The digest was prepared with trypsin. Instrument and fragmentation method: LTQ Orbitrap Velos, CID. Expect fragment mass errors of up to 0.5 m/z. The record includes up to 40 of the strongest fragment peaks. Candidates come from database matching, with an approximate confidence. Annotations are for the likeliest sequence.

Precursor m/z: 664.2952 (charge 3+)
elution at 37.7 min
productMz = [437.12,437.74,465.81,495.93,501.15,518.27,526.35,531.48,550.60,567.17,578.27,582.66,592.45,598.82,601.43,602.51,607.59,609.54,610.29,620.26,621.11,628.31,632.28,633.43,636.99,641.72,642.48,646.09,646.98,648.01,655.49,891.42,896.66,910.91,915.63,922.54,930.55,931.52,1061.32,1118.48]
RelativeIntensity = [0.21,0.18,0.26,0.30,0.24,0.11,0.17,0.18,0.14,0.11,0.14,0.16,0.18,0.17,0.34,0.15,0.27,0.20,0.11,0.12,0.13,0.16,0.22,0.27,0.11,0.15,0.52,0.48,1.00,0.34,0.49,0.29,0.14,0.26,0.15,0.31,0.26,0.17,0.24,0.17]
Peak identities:
646.98: y5
930.55: y8
465.81: y8++
896.66: y16++
891.42: b8
495.93: b9++
1061.32: b10
531.48: b10++
1118.48: b11
922.54: b17++
501.15: y9++ or y4-H2O
550.60: y10++ or b11-H2O++
648.01: y5 isotope
931.52: y8 isotope
ID: AQDQDEGFVAGPEQQSRE
Posterior probability: 0.85
Competing matches: -
Modifications: none | Calculated mass: 1989.8664 Da | Precursor error: -1.3 ppm | Share of listed intensity explained: 42% | Observed mass: 1989.864 Da | Termini: one end was not made by the enzyme | Residues whose order the peaks leave open: A1-Q2, D3-F8, P12-E13, Q14-R17